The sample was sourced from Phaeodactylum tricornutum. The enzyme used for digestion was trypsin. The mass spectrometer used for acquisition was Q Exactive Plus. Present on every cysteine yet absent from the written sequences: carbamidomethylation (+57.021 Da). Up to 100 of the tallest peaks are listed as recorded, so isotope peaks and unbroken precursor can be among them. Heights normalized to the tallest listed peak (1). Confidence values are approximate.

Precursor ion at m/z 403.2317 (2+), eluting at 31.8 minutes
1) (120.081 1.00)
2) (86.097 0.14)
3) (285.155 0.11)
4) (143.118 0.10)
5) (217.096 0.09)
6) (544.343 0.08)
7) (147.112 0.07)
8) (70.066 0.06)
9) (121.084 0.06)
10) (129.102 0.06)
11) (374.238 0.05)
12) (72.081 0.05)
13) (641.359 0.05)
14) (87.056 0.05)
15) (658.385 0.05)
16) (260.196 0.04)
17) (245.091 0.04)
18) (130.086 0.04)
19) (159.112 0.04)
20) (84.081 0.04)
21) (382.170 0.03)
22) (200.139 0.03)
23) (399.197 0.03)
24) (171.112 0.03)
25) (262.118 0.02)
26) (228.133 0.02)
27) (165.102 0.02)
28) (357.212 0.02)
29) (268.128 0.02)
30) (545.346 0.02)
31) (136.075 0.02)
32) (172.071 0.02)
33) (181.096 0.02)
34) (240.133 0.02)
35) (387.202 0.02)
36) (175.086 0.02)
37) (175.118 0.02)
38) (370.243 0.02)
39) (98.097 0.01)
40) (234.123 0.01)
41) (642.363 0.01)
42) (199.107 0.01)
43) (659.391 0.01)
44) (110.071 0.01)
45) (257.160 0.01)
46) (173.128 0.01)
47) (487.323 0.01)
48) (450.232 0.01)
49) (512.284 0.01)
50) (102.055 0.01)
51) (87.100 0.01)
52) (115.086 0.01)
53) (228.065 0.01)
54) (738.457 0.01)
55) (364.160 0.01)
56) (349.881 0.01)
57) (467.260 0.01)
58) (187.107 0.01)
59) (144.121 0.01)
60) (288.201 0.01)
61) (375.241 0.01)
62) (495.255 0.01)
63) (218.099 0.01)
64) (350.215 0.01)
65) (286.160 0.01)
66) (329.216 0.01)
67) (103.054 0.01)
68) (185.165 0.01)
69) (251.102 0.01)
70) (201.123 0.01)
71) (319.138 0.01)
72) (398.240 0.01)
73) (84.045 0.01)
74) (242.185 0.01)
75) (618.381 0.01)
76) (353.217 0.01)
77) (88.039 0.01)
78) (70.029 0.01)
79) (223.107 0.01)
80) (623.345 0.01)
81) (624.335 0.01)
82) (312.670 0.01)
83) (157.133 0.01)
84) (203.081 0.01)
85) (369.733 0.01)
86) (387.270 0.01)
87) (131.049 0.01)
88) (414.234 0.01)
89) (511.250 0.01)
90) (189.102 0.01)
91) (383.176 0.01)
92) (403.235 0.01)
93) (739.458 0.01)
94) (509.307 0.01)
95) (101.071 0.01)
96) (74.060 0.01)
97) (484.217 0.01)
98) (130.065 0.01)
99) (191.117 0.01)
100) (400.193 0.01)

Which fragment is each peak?
147.11 -> y1; 260.20 -> y2; 374.24 -> y3; 487.32 -> y4; 544.34 -> y5; 658.39 -> y6; 262.12 -> b2; 319.14 -> b3; 129.10 -> y1-H2O; 130.09 -> y1-NH3; 242.19 -> y2-H2O; 357.21 -> y3-NH3; 641.36 -> y6-NH3; 245.09 -> b2-NH3; 234.12 -> a2; 143.12 -> int. GL-CO; 171.11 -> int. GL; 172.07 -> int. NG; 200.14 -> int. LN-CO; 228.13 -> int. LN; 285.16 -> int. NGL; 398.24 -> int. GLNI; 399.20 -> int. NGLN; 84.08 -> Imm-K-NH3; 86.10 -> Imm-L/I; 87.06 -> Imm-N; 120.08 -> Imm-F; 87.10 -> Imm-L/I isotope; 121.08 -> Imm-F isotope; 144.12 -> int. GL-CO isotope; 286.16 -> int. NGL isotope; 375.24 -> y3 isotope; 545.35 -> y5 isotope; 642.36 -> y6-NH3 isotope; 659.39 -> y6 isotope

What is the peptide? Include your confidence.
FNGLNIK - 99%

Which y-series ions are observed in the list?
y1, y2, y3, y4, y5 and y6.

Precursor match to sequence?
That is an error of -0.7 ppm, since the calculated m/z is 403.2320.

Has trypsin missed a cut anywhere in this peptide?
Count: 0.